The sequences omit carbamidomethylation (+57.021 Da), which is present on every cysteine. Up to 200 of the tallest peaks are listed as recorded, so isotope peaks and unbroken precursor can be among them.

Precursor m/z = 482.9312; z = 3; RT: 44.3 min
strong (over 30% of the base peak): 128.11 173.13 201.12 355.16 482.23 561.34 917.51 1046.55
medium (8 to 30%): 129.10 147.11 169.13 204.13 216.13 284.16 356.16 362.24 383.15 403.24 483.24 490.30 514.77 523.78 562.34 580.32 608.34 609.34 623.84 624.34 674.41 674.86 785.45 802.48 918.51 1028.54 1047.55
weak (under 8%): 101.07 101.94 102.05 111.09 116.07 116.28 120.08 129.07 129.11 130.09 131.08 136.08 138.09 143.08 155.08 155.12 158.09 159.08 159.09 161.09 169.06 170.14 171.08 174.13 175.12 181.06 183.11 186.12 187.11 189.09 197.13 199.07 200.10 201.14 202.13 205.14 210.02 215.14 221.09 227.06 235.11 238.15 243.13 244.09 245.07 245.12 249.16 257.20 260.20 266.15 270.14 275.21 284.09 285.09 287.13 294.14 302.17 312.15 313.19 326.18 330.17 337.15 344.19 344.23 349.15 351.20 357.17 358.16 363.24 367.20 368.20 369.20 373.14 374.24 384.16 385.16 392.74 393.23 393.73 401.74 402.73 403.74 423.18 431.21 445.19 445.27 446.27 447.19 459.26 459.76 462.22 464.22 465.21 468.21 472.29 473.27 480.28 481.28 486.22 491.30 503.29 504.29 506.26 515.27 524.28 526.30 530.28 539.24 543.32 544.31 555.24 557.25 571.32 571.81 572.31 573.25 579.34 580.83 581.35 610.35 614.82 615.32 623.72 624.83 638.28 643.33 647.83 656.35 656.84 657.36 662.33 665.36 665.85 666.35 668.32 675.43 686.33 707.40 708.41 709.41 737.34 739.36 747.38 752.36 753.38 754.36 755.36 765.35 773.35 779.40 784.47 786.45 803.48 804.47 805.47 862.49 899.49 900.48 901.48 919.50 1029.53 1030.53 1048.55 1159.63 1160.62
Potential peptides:
1. VTSLEDQLAQSKK: 99%
Chemical formula: C61H107N17O23
Calculated mass: 1445.7726 Da
Precursor error: -0.6 ppm
Explained intensity: 56%
Bonds covered: 10 of 12
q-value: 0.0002
Protein match: OmpA family protein (PBR_0350, D8DY01)
Position in protein: 55-67
Species: Segatella baroniae
Residues whose order the peaks leave open: V1-T2, Q7-L8
Annotated peaks: 101.07 imm Q, 102.05 imm E, 129.10 y1-H2O, 130.09 y1-NH3, 147.11 y1, 161.09 internal-TS-CO, 171.08 internal-TS-H2O, 173.13 a2, 174.13 a2 M+1, 183.11 b2-H2O, 189.09 internal-TS, 200.10 internal-AQ, 201.12 b2, 202.13 b2 M+1, 215.14 internal-LE-CO, 216.13 internal-SK, 227.06 internal-ED-H2O, 243.13 internal-LE, 244.09 internal-DQ, 245.07 internal-ED, 257.20 y2-H2O, 270.14 b3-H2O, 275.21 y2, 284.16 internal-TSL-H2O, 287.13 internal-AQS, 302.17 internal-TSL, 312.15 internal-SLE-H2O, 313.19 internal-QLA, 326.18 internal-QSK-H2O, 330.17 internal-SLE, 344.19 internal-QSK, 344.23 y3-H2O, 358.16 internal-LED, 362.24 y3, 363.24 y3 M+1, 373.14 internal-EDQ, 392.74 y7-H2O 2+, 393.23 y7-NH3 2+, 393.73 y7-NH3 2+ M+1, 401.74 y7 2+, 431.21 internal-TSLE, 445.19 internal-SLED, 459.26 y8 2+, 459.76 y8 2+ M+1, 472.29 y4-H2O, 473.27 y4-NH3, 486.22 internal-LEDQ, 490.30 y4, 514.77 y9-H2O 2+, 515.27 y9-H2O 2+ M+1, 523.78 y9 2+, 524.28 y9 2+ M+1, 530.28 b5, 543.32 y5-H2O, 544.31 y5-NH3, 561.34 y5, 562.34 y5 M+1, 571.32 y10-H2O 2+, 571.81 y10-NH3 2+, 572.31 y10-NH3 2+ M+1, 580.32 y10 2+, 580.83 y10 2+ M+1, 614.82 y11-H2O 2+, 615.32 y11-H2O 2+ M+1, 623.84 y11 2+, 624.34 y11 2+ M+1, 665.36 y12-H2O 2+, 665.85 y12-H2O 2+ M+1, 666.35 y12-H2O 2+ M+2, 784.47 y7-H2O, 785.45 y7-NH3, 802.48 y7, 803.48 y7 M+1, 899.49 y8-H2O, 900.48 y8-NH3, 901.48 y8-NH3 M+1, 917.51 y8, 918.51 y8 M+1, 1028.54 y9-H2O, 1029.53 y9-H2O M+1, 1030.53 y9-H2O M+2, 1046.55 y9, 1047.55 y9 M+1, 1048.55 y9 M+2, 1159.63 y10

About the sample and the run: The material is from Segatella baroniae B14. Prevotella bryantii B14 was grown anaerobically with or without monensin (ethanol vehicle control) and sampled over 72 h for label-free proteomics. The design compares monensin-treated and control cultures across time points, with triplicate cultures. Recorded for this sample: strain: B14; material: cells; medium: M2-B. Proteolysis was carried out with trypsin. Precursors were fragmented using HCD; instrument: Q Exactive HF.